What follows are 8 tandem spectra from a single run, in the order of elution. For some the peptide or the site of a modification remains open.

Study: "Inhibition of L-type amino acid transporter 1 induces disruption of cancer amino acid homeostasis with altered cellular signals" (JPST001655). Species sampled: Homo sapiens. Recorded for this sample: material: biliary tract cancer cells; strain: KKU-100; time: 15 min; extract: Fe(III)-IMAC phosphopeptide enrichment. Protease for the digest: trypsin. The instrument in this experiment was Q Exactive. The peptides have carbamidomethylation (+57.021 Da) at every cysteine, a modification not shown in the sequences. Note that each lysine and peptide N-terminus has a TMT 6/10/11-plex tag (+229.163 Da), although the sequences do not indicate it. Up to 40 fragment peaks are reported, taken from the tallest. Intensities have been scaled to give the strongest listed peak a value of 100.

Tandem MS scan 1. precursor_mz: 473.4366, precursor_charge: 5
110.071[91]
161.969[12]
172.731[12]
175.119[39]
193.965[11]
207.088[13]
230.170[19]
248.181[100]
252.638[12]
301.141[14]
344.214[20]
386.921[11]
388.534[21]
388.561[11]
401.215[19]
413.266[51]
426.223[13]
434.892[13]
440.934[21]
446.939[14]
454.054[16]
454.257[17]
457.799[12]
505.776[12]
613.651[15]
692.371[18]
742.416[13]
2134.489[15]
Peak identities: no ion series assigned
ID: not identified

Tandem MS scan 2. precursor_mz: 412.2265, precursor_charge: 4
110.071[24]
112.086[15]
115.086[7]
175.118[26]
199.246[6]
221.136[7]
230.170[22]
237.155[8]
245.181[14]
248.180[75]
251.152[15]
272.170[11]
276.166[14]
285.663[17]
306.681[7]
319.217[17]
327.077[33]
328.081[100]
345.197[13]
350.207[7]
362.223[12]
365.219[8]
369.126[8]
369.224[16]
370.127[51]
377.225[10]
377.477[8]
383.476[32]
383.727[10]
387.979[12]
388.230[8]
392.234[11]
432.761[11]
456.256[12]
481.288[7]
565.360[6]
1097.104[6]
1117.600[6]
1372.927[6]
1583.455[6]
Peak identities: no ion series assigned
ID: no peptide assigned

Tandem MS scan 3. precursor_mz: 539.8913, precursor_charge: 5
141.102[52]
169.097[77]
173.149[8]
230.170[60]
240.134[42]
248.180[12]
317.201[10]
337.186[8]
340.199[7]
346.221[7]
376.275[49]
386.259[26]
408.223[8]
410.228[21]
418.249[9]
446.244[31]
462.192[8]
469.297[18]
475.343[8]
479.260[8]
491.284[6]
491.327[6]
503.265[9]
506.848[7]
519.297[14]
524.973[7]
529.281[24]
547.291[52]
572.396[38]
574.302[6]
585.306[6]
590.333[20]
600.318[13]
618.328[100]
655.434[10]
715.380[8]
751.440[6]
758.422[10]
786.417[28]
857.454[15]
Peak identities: no ion series assigned
ID: no reliable match

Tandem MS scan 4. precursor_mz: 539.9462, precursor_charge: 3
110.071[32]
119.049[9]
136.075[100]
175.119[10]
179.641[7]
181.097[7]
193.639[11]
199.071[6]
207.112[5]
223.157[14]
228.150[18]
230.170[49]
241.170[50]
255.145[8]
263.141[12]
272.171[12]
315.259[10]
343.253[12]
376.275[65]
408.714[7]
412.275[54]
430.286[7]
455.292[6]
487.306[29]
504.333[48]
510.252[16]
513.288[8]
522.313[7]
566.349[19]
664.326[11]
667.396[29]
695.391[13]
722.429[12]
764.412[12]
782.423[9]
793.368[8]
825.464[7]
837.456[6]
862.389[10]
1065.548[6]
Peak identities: imm. Y = 136.08, y1 = 376.28, b2-H3PO4 = 412.28, intact tag = 230.17, y2 = 504.33, y3 = 667.40, y2-NH3 = 487.31, b4-H3PO4 = 566.35, b2 = 510.25, b5-H3PO4 = 695.39, b1 = 343.25, b4 = 664.33, b6-H2O = 862.39, a1 = 315.26, b6-H3PO4 = 782.42, b5 = 793.37, y5 = 825.46
ID: LS(ph)PGESAYQK [0.90]
Error: -3.0 ppm

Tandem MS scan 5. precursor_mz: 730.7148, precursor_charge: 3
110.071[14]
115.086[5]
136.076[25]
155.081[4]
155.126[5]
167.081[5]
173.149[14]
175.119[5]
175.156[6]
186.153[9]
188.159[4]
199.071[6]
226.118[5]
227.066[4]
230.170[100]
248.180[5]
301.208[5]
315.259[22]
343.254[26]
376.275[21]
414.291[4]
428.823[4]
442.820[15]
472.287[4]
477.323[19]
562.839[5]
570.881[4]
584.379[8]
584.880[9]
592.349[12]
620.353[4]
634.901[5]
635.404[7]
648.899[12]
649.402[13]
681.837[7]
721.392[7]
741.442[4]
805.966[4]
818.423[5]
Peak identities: intact tag = 230.17, b1 = 343.25, a1 = 315.26, y5++ = 562.84, y6++ = 620.35
ID: LPQTS(ph)DDEKKDF [0.35]; else LPQT(ph)SDDEKKDF [0.30]

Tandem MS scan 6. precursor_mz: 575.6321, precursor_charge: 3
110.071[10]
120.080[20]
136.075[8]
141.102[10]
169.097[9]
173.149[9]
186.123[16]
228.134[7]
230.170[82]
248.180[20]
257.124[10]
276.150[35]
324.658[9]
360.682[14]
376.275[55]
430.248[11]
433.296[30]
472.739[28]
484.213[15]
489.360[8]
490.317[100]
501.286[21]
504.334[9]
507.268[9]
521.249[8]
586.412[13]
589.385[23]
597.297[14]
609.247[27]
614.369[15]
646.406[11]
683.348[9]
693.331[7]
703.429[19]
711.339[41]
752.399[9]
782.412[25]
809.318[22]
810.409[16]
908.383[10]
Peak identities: no ion series assigned
ID: no peptide assigned

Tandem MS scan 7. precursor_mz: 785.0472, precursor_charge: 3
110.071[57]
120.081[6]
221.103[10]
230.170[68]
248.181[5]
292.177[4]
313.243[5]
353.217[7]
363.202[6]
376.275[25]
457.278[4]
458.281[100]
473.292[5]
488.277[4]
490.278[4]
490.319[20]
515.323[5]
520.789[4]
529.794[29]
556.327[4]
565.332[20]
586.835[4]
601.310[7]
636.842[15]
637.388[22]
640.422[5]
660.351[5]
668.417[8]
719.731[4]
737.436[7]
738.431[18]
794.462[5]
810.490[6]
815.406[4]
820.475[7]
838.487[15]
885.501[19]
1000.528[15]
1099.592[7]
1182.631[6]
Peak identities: no ion series assigned
ID: no confident match

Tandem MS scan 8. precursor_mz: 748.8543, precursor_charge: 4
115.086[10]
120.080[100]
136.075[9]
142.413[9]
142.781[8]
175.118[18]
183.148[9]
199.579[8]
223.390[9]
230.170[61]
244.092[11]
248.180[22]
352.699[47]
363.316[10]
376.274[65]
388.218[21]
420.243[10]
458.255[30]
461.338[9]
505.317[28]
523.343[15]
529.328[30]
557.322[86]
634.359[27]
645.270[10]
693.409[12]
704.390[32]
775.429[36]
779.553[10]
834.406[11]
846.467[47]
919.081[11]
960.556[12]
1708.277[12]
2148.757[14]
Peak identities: imm. F = 120.08, intact tag = 230.17, b6 = 846.47, b5 = 775.43, b4 = 704.39, b2 = 458.26, y1 = 175.12
ID: NNFVAAGFTTFDLIS(ph)RMS(ph)IDDIR [0.10]; else NNFVAAGFT(ph)TFDLISRMS(ph)IDDIR [0.10]; else NNFVAAGFT(ph)TFDLIS(ph)RMSIDDIR [0.10]; else NNFVAAGFTT(ph)FDLISRMS(ph)IDDIR [0.10]